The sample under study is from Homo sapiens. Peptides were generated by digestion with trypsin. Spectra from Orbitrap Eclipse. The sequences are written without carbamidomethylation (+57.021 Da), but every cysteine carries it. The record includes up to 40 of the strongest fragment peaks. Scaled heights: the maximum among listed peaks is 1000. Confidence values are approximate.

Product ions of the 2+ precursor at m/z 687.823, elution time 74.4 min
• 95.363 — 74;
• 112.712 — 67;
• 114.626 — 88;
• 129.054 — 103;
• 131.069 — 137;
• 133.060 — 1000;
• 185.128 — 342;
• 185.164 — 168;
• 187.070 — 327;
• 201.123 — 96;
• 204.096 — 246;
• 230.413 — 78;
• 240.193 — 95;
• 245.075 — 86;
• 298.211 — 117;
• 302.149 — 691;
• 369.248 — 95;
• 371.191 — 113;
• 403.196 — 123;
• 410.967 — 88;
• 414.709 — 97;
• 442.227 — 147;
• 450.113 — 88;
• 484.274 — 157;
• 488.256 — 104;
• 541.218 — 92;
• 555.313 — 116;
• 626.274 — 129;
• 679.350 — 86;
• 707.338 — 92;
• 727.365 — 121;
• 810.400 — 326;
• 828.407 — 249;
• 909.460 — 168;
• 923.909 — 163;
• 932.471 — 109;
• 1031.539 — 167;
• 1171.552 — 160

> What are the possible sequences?
LALADAGDTVEDAN - 0.99

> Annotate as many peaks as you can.
- 133.060: y1
- 185.128: b2
- 187.070: y2-NH3
- 201.123: int TV
- 204.096: y2
- 245.075: int ED
- 298.211: b3
- 369.248: b4
- 371.191: int ALAD
- 484.274: b5
- 555.313: b6
- 727.365: b8
- 810.400: b9-H2O
- 828.407: b9
- 909.460: b10-H2O
- 1171.552: b12

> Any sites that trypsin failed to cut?
There are none.